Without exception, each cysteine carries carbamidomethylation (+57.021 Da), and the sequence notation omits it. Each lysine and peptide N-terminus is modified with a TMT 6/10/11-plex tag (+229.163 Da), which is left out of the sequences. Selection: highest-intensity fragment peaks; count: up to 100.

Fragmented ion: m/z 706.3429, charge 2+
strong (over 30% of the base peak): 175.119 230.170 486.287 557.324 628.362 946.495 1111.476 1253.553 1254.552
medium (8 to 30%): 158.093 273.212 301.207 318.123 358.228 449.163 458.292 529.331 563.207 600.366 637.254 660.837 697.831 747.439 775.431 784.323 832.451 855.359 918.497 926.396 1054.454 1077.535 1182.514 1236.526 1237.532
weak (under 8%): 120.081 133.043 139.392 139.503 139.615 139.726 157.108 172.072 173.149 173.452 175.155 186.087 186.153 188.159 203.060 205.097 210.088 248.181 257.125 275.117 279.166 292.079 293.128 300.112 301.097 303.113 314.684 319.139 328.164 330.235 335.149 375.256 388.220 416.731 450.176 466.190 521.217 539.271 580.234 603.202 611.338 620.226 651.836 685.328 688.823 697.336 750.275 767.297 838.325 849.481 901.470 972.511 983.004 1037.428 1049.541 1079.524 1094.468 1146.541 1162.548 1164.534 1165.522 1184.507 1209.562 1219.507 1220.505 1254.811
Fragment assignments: 175.119 is y1 +R, 335.149 is y2 +C, 466.190 is y3 +M, 580.234 is y4 +N, 637.254 is y5 +G, 784.323 is y6 +F, 855.359 is y7 +A, 926.396 is y8 +A, 1054.454 is y9 +Q, 1111.476 is y10 +G, 301.207 is b1 +A, 358.228 is b2 +G, 486.287 is b3 +Q, 557.324 is b4 +A, 628.362 is b5 +A, 775.431 is b6 +F, 832.451 is b7 +G, 946.495 is b8 +N, 1077.535 is b9 +M, 157.108 is y1-H2O, 158.093 is y1-NH3, 318.123 is y2-NH3, 449.163 is y3-NH3, 563.207 is y4-NH3, 620.226 is y5-NH3, 767.297 is y6-NH3, 838.325 is y7-NH3, 1037.428 is y9-NH3, 611.338 is b5-NH3, 273.212 is a1, 330.235 is a2, 458.292 is a3, 529.331 is a4, 600.366 is a5, 747.439 is a6, 918.497 is a8, 1049.541 is a9, 697.336 is p-H2O++, 697.831 is p-NH3++, 172.072 is internal GN, 186.087 is internal GQ, 205.097 is internal FG, 257.125 is internal GQA, 292.079 is internal MC, 303.113 is internal GNM, 319.139 is internal FGN, 328.164 is internal GQAA, 120.081 is F immonium, 133.043 is C(cam) immonium, 230.170 is intact tag
Call: AGQAAFGNMCR
Match probability: 0.99
Monoisotopic mass: 1410.6699 Da; Precursor error: +0.9 ppm; Share of listed intensity explained: 69%; Order not shown by the fragments: none

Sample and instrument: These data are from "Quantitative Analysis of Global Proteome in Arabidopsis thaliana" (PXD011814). The sample was obtained from Arabidopsis thaliana. Sample details: material: seedling. The enzyme used for digestion was trypsin. The fragmentation method was HCD, and the measurements were made on Q Exactive.